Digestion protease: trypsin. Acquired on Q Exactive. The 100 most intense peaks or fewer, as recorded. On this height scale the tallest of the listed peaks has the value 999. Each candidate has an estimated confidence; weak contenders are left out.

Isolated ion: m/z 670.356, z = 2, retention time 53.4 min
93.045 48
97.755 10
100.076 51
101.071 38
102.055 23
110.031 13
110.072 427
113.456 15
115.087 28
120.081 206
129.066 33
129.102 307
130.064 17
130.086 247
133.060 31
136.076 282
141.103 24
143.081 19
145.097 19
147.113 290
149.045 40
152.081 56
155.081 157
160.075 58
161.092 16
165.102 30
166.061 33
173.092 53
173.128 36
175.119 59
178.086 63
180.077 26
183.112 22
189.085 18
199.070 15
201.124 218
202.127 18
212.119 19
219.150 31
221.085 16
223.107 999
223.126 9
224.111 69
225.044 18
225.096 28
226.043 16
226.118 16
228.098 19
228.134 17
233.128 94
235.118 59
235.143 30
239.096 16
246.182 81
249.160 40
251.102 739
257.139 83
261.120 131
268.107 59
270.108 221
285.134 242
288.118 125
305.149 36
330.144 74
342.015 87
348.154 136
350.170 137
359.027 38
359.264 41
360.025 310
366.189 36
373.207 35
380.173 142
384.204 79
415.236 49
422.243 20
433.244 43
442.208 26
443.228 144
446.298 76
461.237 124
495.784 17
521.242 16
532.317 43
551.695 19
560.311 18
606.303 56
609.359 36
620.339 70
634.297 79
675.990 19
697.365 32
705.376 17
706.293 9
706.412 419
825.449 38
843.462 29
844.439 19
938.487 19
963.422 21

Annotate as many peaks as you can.
- 147.113: y1
- 246.182: y2
- 359.264: y3
- 446.298: y4
- 609.359: y5
- 706.412: y6
- 422.243: y7^2+
- 251.102: b2
- 350.170: b3
- 634.297: b5
- 129.102: y1-18
- 130.086: y1-17
- 223.107: a2
- 606.303: a5
- 173.128: int. SL-28
- 183.112: int. SL-18
- 201.124: int. SL
- 233.128: int. PY-28
- 235.118: int. HP
- 257.139: int. FH-28
- 261.120: int. PY
- 285.134: int. FH
- 330.144: int. PYS-18
- 348.154: int. PYS
- 384.204: int. VFH
- 461.237: int. PYSL
- 560.311: int. PYSLV
- 110.072: Imm-H
- 120.081: Imm-F
- 136.076: Imm-Y
- 202.127: int. SL isotope
- 224.111: a2 isotope

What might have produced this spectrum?
SYVFHPYSLVK, almost certain, 99%